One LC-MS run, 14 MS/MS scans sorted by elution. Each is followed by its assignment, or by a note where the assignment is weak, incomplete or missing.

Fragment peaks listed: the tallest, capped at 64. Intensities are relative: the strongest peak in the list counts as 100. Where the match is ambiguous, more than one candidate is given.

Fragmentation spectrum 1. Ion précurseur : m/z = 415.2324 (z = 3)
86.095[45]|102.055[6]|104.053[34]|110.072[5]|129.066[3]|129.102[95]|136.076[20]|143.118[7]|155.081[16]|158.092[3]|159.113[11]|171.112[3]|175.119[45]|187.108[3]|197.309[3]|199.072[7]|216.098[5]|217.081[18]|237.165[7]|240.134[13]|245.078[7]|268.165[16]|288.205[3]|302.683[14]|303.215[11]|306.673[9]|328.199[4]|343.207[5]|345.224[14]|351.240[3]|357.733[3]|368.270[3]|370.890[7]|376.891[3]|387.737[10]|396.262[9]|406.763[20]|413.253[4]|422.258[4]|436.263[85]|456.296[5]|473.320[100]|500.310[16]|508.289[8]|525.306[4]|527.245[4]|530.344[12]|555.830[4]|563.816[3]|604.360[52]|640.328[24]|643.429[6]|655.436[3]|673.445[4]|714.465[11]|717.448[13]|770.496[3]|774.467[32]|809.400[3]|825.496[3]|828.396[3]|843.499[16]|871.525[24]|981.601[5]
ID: N[Deamidated]EKPGLMGLKR
Reliability: firm, 98%
Intensity explained: 65%
Neutral mass: 1242.675 Da
Identified fragments: 86.095 immonium L/I, 102.055 immonium E, 104.053 immonium M, 143.118 int GL-CO, 155.081 int PG, 158.092 y1-NH3+, 171.112 int GL, 175.119 y1+, 217.081 a2+, 237.165 y4++, 245.078 b2+, 268.165 int PGL, 302.683 y5++, 303.215 y2+, 376.891 y10+++, 387.737 y7++, 396.262 int KPGL, 436.263 y8++, 456.296 y4-NH3+, 473.320 y4+, 500.310 y9++, 527.245 b5+, 555.830 y10-H2O++, 604.360 y5+, 640.328 b6+, 717.448 y6+, 774.467 y7+, 828.396 b8+, 871.525 y8+

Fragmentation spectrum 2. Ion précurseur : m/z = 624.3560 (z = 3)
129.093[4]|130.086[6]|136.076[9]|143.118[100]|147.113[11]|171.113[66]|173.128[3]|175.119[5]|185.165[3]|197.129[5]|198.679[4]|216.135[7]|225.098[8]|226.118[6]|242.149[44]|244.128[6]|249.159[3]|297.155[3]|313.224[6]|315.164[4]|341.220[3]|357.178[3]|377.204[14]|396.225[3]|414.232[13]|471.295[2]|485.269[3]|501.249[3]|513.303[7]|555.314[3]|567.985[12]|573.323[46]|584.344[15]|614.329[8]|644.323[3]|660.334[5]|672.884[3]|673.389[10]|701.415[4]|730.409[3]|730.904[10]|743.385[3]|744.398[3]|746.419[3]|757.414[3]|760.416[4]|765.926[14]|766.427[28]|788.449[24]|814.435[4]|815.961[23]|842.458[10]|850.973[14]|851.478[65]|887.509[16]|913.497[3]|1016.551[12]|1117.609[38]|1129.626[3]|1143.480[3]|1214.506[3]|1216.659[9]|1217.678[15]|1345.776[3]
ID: AVAVADKVTEVSKPVTEK
Reliability: firm, 99%
Intensity explained: 62%
Neutral mass: 1870.046 Da
Identified fragments: 130.086 y1-NH3+, 143.118 a2+, 147.113 y1+, 171.113 b2+, 197.129 int PV, 216.135 int SK, 242.149 b3+, 244.128 int DK, 313.224 a4+, 315.164 int ADK, 341.220 b4+, 357.178 int AVAD, 377.204 y3+, 414.232 int VADK, 555.314 y5-H2O+, 573.323 y5+, 672.884 y12++, 701.415 y6+, 730.409 y13++, 757.414 y14-NH3++, 765.926 y14++, 788.449 y7+, 842.458 y16-NH3++, 850.973 y16++, 887.509 y8+, 1016.551 y9+, 1117.609 y10+, 1216.659 y11+

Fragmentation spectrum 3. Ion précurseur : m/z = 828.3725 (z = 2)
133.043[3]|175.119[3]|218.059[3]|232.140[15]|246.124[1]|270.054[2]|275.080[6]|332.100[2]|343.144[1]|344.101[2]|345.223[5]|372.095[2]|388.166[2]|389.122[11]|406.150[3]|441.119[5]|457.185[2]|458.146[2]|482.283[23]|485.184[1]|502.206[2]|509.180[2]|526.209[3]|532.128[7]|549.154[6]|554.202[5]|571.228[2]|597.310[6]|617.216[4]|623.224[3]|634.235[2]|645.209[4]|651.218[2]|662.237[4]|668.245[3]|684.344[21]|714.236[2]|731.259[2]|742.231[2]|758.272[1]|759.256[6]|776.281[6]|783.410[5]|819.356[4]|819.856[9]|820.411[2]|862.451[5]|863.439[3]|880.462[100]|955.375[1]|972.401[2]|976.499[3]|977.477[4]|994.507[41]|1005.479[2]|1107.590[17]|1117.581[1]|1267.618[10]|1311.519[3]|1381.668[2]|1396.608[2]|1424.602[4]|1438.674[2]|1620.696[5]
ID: C[Carbamidomethyl]GGNC[Carbamidomethyl]LNPVSDHIGR
Reliability: firm, 99%
Intensity explained: 84%
Neutral mass: 1654.730 Da
Identified fragments: 133.043 a1+, 175.119 y1+, 218.059 b2+, 232.140 y2+, 275.080 b3+, 332.100 int GNC[Carbamidomethyl], 345.223 y3+, 372.095 b4-NH3+, 388.166 int NC[Carbamidomethyl]L, 389.122 b4+, 482.283 y4+, 502.206 int NC[Carbamidomethyl]LN, 532.128 b5-NH3+, 549.154 b5+, 597.310 y5+, 645.209 b6-NH3+, 662.237 b6+, 684.344 y6+, 758.272 b7-H2O+, 759.256 b7-NH3+, 776.281 b7+, 783.410 y7+, 819.856 precursor-NH3++, 862.451 y8-H2O+, 863.439 y8-NH3+, 880.462 y8+, 955.375 b9-NH3+, 972.401 b9+, 976.499 y9-H2O+, 977.477 y9-NH3+, 994.507 y9+, 1107.590 y10+, 1267.618 y11+, 1311.519 b12+, 1381.668 y12+, 1396.608 a13+, 1424.602 b13+, 1438.674 y13+

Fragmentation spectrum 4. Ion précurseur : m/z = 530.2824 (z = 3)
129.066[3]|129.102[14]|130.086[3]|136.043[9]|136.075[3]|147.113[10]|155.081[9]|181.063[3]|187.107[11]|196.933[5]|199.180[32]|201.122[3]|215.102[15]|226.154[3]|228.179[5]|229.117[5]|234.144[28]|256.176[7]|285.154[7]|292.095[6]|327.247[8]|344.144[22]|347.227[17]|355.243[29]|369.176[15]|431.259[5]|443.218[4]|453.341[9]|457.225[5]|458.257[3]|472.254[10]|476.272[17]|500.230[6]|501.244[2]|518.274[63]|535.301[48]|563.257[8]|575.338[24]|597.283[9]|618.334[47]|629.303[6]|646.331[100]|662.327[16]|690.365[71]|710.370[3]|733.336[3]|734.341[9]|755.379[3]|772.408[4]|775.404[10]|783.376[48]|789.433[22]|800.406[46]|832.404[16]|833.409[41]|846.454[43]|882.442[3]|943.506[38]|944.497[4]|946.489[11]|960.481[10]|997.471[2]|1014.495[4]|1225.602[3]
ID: RVVM[Dioxidation]QPGVDVEISK
Reliability: good, 90%
Intensity explained: 74%
Neutral mass: 1587.825 Da
Identified fragments: 129.102 y1-H2O+, 130.086 y1-NH3+, 147.113 y1+, 155.081 int PG, 187.107 int VD-CO, 201.122 int IS, 215.102 int VD, 228.179 a2+, 229.117 int VE, 234.144 y2+, 256.176 b2+, 292.095 int M[Dioxidation]Q, 327.247 a3+, 344.144 int DVE, 347.227 y3+, 355.243 b3+, 369.176 int PGVD, 457.225 int DVEI, 458.257 y4-H2O+, 472.254 y9++, 476.272 y4+, 501.244 b4-NH3+, 518.274 b4+, 575.338 y5+, 597.283 int PGVDVE, 618.334 a5+, 629.303 b5-NH3+, 646.331 b5+, 690.365 y6+, 772.408 y7-NH3+, 783.376 b7-NH3+, 789.433 y7+, 800.406 b7+, 846.454 y8+, 882.442 b8-NH3+, 943.506 y9+, 997.471 b9-NH3+, 1014.495 b9+

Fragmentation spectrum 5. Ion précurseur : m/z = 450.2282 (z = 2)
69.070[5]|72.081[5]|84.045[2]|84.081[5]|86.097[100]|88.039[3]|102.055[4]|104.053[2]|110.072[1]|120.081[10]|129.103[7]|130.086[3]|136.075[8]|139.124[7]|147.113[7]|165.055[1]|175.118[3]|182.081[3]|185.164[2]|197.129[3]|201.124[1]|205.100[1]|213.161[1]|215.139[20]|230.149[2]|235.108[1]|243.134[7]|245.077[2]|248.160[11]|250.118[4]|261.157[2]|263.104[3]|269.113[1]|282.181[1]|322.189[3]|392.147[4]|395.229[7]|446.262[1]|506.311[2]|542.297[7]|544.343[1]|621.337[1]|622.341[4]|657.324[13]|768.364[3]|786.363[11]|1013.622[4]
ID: IEDFFTK
Reliability: firm, 99%
Intensity explained: 76%
Neutral mass: 898.442 Da
Identified fragments: 84.045 immonium E-H2O, 84.081 immonium K-NH3, 86.097 immonium L/I, 88.039 immonium D, 102.055 immonium E, 120.081 immonium F, 129.103 y1-H2O+, 130.086 y1-NH3+, 147.113 y1+, 215.139 a2+, 230.149 y2-H2O+, 235.108 int DF-CO, 243.134 b2+, 245.077 int ED, 248.160 y2+, 263.104 int DF, 392.147 int EDF, 395.229 y3+, 542.297 y4+, 657.324 y5+, 786.363 y6+

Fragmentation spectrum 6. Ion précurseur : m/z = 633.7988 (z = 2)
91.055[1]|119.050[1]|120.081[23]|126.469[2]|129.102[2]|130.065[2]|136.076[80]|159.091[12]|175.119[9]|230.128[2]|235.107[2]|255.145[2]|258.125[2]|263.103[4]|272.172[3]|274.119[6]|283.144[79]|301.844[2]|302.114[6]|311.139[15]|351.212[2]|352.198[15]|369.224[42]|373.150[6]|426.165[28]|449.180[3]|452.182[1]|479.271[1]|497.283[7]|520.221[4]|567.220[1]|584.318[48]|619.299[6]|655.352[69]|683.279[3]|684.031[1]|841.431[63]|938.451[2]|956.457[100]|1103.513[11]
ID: YFDWASQPPR
Reliability: firm, 99%
Intensity explained: 95%
Neutral mass: 1265.583 Da
Identified fragments: 120.081 immonium F, 136.076 immonium Y, 159.091 immonium W, 175.119 y1+, 230.128 int WA-CO, 235.107 int FD-CO, 255.145 y2-NH3+, 258.125 int WA, 263.103 int FD, 272.172 y2+, 274.119 int DW-CO, 283.144 a2+, 302.114 int DW, 311.139 b2+, 351.212 y3-H2O+, 352.198 y3-NH3+, 369.224 y3+, 373.150 int DWA, 426.165 b3+, 449.180 int FDW, 479.271 y4-H2O+, 497.283 y4+, 520.221 int FDWA, 584.318 y5+, 655.352 y6+, 683.279 b5+, 841.431 y7+, 938.451 y8-H2O+, 956.457 y8+

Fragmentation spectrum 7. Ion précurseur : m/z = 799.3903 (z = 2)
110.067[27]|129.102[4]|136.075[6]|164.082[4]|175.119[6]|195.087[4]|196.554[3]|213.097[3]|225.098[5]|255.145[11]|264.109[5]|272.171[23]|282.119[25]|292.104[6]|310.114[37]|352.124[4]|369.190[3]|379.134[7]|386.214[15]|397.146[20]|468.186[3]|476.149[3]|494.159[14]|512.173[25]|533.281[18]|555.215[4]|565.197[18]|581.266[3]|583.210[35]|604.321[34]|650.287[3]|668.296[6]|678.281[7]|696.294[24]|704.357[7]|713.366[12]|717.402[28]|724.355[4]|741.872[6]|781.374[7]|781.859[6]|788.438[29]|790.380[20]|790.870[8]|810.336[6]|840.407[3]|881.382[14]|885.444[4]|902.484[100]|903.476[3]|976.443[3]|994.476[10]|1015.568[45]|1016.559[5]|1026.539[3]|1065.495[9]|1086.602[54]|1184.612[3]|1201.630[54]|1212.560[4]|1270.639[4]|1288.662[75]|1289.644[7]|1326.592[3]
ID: N[Deamidated]GHSDAINALAFNPR
Reliability: firm, 99%
Intensity explained: 87%
Neutral mass: 1596.766 Da
Identified fragments: 175.119 y1+, 195.087 int GH, 225.098 int HS, 255.145 y2-NH3+, 272.171 y2+, 282.119 a3+, 292.104 b3-H2O+, 310.114 b3+, 369.190 y3-NH3+, 379.134 b4-H2O+, 386.214 y3+, 397.146 b4+, 494.159 b5-H2O+, 512.173 b5+, 533.281 y4+, 555.215 a6+, 565.197 b6-H2O+, 583.210 b6+, 604.321 y5+, 668.296 a7+, 678.281 b7-H2O+, 696.294 b7+, 704.357 y13-H2O++, 713.366 y13++, 717.402 y6+, 741.872 y14++, 788.438 y7+, 790.380 precursor-H2O++, 790.870 precursor-NH3++, 810.336 b8+, 881.382 b9+, 902.484 y8+, 976.443 b10-H2O+, 1015.568 y9+, 1065.495 b11+, 1086.602 y10+, 1184.612 y11-NH3+, 1201.630 y11+, 1212.560 b12+, 1288.662 y12+

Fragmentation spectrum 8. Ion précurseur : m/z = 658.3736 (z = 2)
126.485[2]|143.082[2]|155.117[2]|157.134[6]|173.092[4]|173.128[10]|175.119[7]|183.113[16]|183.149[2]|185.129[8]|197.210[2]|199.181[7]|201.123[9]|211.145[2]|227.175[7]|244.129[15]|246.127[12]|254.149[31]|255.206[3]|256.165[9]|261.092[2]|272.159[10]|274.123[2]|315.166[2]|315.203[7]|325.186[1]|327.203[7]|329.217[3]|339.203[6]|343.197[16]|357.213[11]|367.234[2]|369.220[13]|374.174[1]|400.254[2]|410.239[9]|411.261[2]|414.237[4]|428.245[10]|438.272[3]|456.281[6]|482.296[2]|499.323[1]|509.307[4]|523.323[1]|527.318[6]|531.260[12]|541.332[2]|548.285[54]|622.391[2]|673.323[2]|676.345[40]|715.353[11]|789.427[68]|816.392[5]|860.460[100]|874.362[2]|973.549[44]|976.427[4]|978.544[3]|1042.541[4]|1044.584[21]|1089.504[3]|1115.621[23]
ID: VTAALALQPM[Dioxidation]IR
Reliability: good, 85%
Intensity explained: 83%
Neutral mass: 1314.733 Da
Identified fragments: 143.082 int AA, 157.134 int AL-CO, 173.092 int TA, 173.128 a2+, 175.119 y1+, 183.113 b2-H2O+, 185.129 int AL, 201.123 b2+, 244.129 int TAA, 254.149 b3-H2O+, 256.165 int AAL, 261.092 int PM[Dioxidation], 272.159 b3+, 315.203 a4+, 325.186 b4-H2O+, 327.203 int AALA, 339.203 int LQP, 343.197 b4+, 357.213 int TAAL, 374.174 int PM[Dioxidation]I, 410.239 int ALQP, 438.272 b5-H2O+, 456.281 b5+, 499.323 a6+, 509.307 b6-H2O+, 527.318 b6+, 531.260 y4-NH3+, 548.285 y4+, 622.391 b7-H2O+, 676.345 y5+, 789.427 y6+, 860.460 y7+, 973.549 y8+, 1044.584 y9+, 1115.621 y10+

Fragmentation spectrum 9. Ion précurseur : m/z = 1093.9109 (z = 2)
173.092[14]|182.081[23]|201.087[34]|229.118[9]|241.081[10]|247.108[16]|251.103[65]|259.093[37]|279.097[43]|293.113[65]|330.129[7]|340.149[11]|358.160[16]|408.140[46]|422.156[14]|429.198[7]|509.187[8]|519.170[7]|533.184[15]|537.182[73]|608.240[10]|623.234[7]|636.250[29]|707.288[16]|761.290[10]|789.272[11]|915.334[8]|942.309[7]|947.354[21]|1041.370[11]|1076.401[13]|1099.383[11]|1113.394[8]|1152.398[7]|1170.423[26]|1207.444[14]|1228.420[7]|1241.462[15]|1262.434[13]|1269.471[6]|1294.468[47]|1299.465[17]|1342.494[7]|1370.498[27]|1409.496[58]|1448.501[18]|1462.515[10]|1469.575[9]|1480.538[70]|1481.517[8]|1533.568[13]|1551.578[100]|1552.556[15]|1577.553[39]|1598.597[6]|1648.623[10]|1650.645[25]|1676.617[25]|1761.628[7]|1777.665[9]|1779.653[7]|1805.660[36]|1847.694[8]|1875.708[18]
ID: DYEEVAADSMEGEEVEAEY with a sodium ion in place of a proton (+21.982 Da) (unlocalised)
Reliability: good, 90%
Neutral mass: 2185.807 Da
Identified fragments: 173.092 int EA-CO, 182.081 y1+, 201.087 int EA, 229.118 int EV, 241.081 int EE-H2O, 251.103 a2+, 259.093 int EE, 279.097 b2+, 293.113 y2-H2O+, 330.129 int EAE, 340.149 int EEV-H2O, 358.160 int EEV, 408.140 b3+, 422.156 int YEE, 429.198 int EEVA, 509.187 a4+, 519.170 b4-H2O+, 537.182 b4+, 636.250 b5+, 707.288 b6+, 761.290 y6+, 947.354 y8+, 1076.401 y9+, 1207.444 y10+, 1294.468 y11+, 1409.496 y12+, 1462.515 y13-H2O+, 1480.538 y13+, 1533.568 y14-H2O+, 1551.578 y14+, 1577.553 b14+, 1648.623 a15+, 1650.645 y15+, 1676.617 b15+, 1777.665 a16+, 1805.660 b16+

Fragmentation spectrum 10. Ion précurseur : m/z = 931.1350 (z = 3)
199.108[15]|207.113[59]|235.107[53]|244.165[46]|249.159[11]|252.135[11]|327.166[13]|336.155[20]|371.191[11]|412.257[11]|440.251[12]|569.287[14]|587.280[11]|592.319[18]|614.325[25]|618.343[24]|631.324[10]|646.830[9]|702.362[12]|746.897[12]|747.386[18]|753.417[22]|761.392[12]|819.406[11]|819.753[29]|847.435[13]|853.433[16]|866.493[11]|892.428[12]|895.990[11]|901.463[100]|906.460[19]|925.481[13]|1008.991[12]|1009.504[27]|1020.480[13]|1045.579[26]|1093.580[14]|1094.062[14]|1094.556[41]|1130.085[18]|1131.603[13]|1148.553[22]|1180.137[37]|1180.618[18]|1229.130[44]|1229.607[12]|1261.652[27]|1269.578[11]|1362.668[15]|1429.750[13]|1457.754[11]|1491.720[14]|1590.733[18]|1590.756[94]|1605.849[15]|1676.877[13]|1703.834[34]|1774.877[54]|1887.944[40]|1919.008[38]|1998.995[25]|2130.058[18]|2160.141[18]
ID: SFTPTAGIELAIPSRPAT[Phospho]PADATTTPK
Reliability: fair, 75%
Could also be: SFTPTAGIELAIPS[Phospho]RPATPADATTTPK, speculative, 20%
Neutral mass: 2790.383 Da
Identified fragments (best match): 199.108 int TP, 207.113 a2+, 235.107 b2+, 244.165 y2+, 327.166 int PTAG, 336.155 b3+, 371.191 int TPTA, 440.251 int PTAGI, 587.280 b6-H2O+, 618.343 y6+, 746.897 y15-H3PO4++, 901.463 y9+, 1008.991 y19++, 1094.062 y21++, 1590.756 y15+, 1605.849 y16-H3PO4+, 1676.877 y17-H3PO4+, 1703.834 y16+, 1774.877 y17+, 1887.944 y18+, 1919.008 y19-H3PO4+, 1998.995 y19-H2O+, 2130.058 y20+, 2160.141 y22-H3PO4+

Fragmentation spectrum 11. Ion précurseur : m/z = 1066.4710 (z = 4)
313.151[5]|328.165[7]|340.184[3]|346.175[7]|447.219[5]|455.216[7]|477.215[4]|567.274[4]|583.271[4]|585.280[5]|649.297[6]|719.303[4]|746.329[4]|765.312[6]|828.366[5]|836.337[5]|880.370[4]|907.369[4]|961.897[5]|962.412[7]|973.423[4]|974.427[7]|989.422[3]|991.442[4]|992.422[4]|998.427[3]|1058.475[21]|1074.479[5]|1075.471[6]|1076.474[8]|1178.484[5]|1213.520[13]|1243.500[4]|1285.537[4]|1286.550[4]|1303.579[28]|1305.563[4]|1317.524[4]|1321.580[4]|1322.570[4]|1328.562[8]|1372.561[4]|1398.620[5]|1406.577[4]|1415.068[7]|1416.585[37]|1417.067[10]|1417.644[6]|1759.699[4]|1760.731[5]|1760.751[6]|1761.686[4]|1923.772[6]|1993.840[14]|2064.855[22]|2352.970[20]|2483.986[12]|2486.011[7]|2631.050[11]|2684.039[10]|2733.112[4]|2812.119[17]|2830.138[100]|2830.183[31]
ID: SGTPELDQYTQTIPTFMC[Carbamidomethyl]QAAYSAC[Carbamidomethyl]IDSHKD[Dehydrated]DAMGQDK
Reliability: speculative, 20%
Could also be: SGTPELDQYTQTIPTFMC[Carbamidomethyl]QAAYSAC[Carbamidomethyl]IDSHKDD[Dehydrated]AMGQDK, speculative, 20%
Neutral mass: 4261.855 Da
Identified fragments (best match): 328.165 int PTF-H2O, 340.184 int PEL, 346.175 int PTF, 447.219 y4+, 477.215 int PTFM, 567.274 b6-H2O+, 583.271 int PELDQ, 585.280 b6+, 649.297 y6+, 746.329 int PELDQY, 828.366 b8+, 880.370 y16++, 961.897 y17++, 973.423 b9-H2O+, 974.427 b9-NH3+, 989.422 y9+, 991.442 b9+, 1074.479 b10-H2O+, 1075.471 b10-NH3+, 1213.520 y11+, 1303.579 b12-H2O+, 1321.580 b12+, 1328.562 y12+, 1406.577 y25-NH3++, 1415.068 y25++, 1417.644 b13-NH3+, 1759.699 y16+, 1993.840 y18+, 2064.855 y19+, 2352.970 y21+, 2483.986 y22+, 2631.050 y23+, 2812.119 y25-NH3+

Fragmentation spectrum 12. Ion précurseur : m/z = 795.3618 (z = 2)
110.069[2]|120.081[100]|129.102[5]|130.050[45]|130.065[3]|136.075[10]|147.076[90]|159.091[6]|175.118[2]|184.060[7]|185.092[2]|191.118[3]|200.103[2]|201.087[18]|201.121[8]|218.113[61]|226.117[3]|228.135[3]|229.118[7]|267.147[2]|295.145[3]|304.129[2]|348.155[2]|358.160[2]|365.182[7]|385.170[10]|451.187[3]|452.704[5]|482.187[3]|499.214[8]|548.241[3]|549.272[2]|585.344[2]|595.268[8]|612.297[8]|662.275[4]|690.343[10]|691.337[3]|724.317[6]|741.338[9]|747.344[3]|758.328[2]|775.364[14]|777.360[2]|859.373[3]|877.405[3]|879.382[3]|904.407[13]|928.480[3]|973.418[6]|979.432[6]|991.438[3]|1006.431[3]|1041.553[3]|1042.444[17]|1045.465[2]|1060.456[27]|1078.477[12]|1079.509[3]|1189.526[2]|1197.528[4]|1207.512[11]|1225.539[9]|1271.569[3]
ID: YPSAENLESSFFAQ
Reliability: firm, 98%
Intensity explained: 73%
Neutral mass: 1588.709 Da
Identified fragments: 120.081 immonium F, 130.050 y1-NH3+, 136.075 immonium Y, 147.076 y1+, 185.092 int PS, 200.103 y2-H2O+, 201.087 y2-NH3+, 218.113 y2+, 228.135 int NL, 267.147 int FF-CO, 295.145 int FF, 348.155 b3+, 365.182 y3+, 385.170 int PSAE, 499.214 int PSAEN, 548.241 b5+, 612.297 int PSAENL, 662.275 b6+, 775.364 b7+, 904.407 b8+, 973.418 b9-H2O+, 991.438 b9+, 1060.456 b10-H2O+, 1078.477 b10+, 1225.539 b11+

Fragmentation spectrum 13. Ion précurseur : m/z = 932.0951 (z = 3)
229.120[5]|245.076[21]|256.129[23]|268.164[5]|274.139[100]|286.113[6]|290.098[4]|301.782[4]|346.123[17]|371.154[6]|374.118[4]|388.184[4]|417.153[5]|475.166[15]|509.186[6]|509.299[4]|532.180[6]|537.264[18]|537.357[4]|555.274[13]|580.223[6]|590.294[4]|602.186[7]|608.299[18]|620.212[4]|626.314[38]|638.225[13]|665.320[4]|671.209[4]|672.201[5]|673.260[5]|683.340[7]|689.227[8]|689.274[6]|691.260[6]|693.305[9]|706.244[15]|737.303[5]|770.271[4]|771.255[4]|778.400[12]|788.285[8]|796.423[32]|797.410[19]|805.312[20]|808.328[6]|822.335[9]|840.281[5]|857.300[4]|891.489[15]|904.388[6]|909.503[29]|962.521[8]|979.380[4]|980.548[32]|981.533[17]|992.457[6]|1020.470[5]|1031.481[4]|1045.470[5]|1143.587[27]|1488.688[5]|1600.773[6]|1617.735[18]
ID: ASEGPLAGILAYTEDEVVSSDMNGNPAS
Reliability: good, 90%
Intensity explained: 71%
Neutral mass: 2793.263 Da
Identified fragments: 229.120 int EV, 245.076 int ED, 256.129 y3-H2O+, 268.164 int GPL, 274.139 y3+, 286.113 int NGN, 290.098 int SSD, 346.123 int TED, 371.154 y4-NH3+, 374.118 int EDE, 388.184 y4+, 417.153 int MNGN, 475.166 int TEDE, 509.186 int YTED, 537.264 b6-H2O+, 555.274 b6+, 608.299 b7-H2O+, 626.314 b7+, 665.320 b8-H2O+, 673.260 y7-NH3+, 683.340 b8+, 778.400 b9-H2O+, 788.285 y8-NH3+, 796.423 b9+, 805.312 y8+, 891.489 b10-H2O+, 909.503 b10+, 962.521 b11-H2O+, 979.380 y10+, 980.548 b11+, 1143.587 b12+, 1617.735 b16+

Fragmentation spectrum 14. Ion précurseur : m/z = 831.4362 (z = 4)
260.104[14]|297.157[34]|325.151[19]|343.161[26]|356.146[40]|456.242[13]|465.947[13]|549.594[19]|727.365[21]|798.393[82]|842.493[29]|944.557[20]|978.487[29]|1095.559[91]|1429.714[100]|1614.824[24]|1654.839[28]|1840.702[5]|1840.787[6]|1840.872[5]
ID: EGGVLGDVAPTVLAAM[Oxidation]GLPQPEEMTGQNLLVKA at M+1
Reliability: tentative, 60%
Neutral mass: 3321.716 Da (M+1 peak)
Identified fragments: 325.151 b4-H2O+, 343.161 b4+, 356.146 int PEE, 456.242 b5+, 727.365 b8+, 798.393 b9+, 978.487 b11-H2O+, 1095.559 b12+, 1429.714 y13+, 1654.839 y15+

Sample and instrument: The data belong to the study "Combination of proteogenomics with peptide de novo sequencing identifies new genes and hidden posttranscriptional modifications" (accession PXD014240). organism=Sordaria macrospora. Conditions of this sample: strain: R19027 (wild type); genotype: wild type; genome: PRJNA391581; material: mycelium; time: 7 days; medium: BMM liquid medium; method: trypsin digestion, pH 8. Digested with trypsin.